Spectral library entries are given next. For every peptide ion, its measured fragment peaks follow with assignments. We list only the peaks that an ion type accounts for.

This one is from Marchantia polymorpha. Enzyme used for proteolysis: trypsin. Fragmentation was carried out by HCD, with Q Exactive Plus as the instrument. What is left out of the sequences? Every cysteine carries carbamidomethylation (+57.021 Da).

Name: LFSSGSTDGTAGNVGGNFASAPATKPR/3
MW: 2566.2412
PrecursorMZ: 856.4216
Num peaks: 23
120.0805 704 imm. F
175.1187 209 y1
233.1638 999 a2
261.1577 652 b2
272.1697 380 y2
335.2062 163 y6++
348.1893 186 b3
637.3299 192 y13++
669.4007 618 y6
772.3991 223 y16++
772.9030 243 y16++ isotope
807.9237 231 y17++
827.4673 355 y8
858.4476 198 y18++
886.9484 483 y19++
898.5031 259 y9
944.4658 418 y20++
994.9900 223 y21++
1038.5044 217 y22++
1067.0211 640 y23++
1145.5415 211 y25-NH3++
1154.0459 813 y25++
1273.6437 475 y13
Estimated confidence: 99%

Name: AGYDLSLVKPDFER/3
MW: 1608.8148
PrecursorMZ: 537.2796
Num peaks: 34
101.0713 142 a2
102.0554 45 imm. E
120.0807 148 imm. F
129.0656 171 b2
136.0753 999 imm. Y
173.1282 82 LS-CO internal
175.1185 170 y1
185.1646 79 LV-CO internal
193.0967 108 GY-CO internal
201.1227 209 LS internal
213.1601 48 LV internal
221.0917 59 GY internal
228.1702 63 VK internal
229.1173 77 DL internal
279.0968 125 YD internal
298.1401 67 DLS-H2O internal
316.1479 79 DLS internal
336.1176 165 GYD internal
396.2038 87 y6++
407.1568 45 b4
429.2333 41 DLSL internal
451.2283 152 y3
502.2779 83 y8++
545.7963 238 y9++
602.3393 246 y10++
650.8464 44 y11-H2O++
659.8518 298 y11++
663.3069 557 y5
741.3853 141 y12++
769.8937 225 y13++
791.4026 316 y6
890.4731 265 y7
1003.5571 72 y8
1090.5854 124 y9
Estimated confidence: 99%

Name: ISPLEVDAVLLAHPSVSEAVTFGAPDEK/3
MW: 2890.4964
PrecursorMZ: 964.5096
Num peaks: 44
110.0715 290 imm. H
120.0806 166 imm. F
129.1019 80 y1-H2O
147.1125 107 y1
173.1284 306 a2
183.1489 786 PL-CO internal
185.0913 111 SP internal
201.1230 337 b2
211.1438 650 PL internal
258.1447 90 y2-H2O
276.1545 253 y2
280.1648 176 b3-H2O
298.1762 199 b3
340.1857 688 PLE internal
411.2592 121 b4
427.2202 189 SPLE internal
439.2553 275 PLEV internal
488.2340 603 y4
512.3077 100 a5
540.3024 110 b5
554.2829 194 PLEVD internal
559.2662 111 y5
616.2921 301 y6
625.3187 107 PLEVDA internal
763.3592 147 y7
767.3737 195 y15++
826.8910 92 y16-H2O++
835.9053 268 y16++
864.4099 335 y8
871.4160 150 y17++
897.7994 926 y26+++
926.8101 98 y27+++
927.9668 280 y18++
984.5067 375 y19++
1034.0363 270 y20++
1069.5599 277 y21++
1127.0717 780 y22++
1163.5638 82 y11
1176.6050 795 y23++
1241.1337 999 y24++
1297.6748 358 y25++
1346.1951 389 y26++
1389.6951 127 y27++
1533.7440 753 y15
Estimated confidence: 99%